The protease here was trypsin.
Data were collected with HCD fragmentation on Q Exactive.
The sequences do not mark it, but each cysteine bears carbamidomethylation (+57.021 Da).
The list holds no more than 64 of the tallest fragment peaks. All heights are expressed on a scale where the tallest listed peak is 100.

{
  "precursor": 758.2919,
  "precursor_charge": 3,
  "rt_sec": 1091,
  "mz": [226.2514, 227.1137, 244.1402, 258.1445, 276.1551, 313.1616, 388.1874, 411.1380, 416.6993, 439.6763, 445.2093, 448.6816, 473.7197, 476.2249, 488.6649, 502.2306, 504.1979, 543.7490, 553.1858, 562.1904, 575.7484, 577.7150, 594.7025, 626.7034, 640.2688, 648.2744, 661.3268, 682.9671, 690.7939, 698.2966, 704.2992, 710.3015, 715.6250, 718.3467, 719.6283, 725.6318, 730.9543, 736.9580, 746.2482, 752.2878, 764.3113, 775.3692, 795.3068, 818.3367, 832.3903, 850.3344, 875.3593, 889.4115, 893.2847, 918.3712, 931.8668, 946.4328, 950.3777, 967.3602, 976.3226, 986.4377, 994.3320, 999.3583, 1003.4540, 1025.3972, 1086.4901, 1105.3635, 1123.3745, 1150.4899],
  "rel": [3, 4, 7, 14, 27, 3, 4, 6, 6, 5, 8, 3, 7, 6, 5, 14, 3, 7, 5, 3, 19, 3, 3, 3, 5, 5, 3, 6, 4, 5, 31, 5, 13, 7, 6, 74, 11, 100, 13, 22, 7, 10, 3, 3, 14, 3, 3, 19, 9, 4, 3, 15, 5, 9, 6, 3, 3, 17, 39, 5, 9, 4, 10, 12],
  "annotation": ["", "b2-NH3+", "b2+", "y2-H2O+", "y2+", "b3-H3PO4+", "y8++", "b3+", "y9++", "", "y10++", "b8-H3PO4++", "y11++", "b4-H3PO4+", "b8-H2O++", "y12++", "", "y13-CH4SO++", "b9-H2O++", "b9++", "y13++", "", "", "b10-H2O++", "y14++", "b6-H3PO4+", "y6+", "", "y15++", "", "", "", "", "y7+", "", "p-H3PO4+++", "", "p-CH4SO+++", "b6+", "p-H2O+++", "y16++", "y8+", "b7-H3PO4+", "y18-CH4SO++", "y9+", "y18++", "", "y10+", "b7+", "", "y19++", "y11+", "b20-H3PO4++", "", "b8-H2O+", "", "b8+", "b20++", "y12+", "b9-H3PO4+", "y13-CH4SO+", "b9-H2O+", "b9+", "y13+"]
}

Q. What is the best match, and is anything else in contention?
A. SRS(ph)YGDM(ox)TEM(ox)GGGGGGGGRDEK
How sure: secure, 98%

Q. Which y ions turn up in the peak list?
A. y2, y6, y7, y8, y9, y10, y11, y12, y13, y14, y15, y16, y18 and y19.

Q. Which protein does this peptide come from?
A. Putative clathrin assembly protein At2g25430 (At2g25430, Q8LF20), residues 219 to 240 (other genes whose proteins hold it: 1).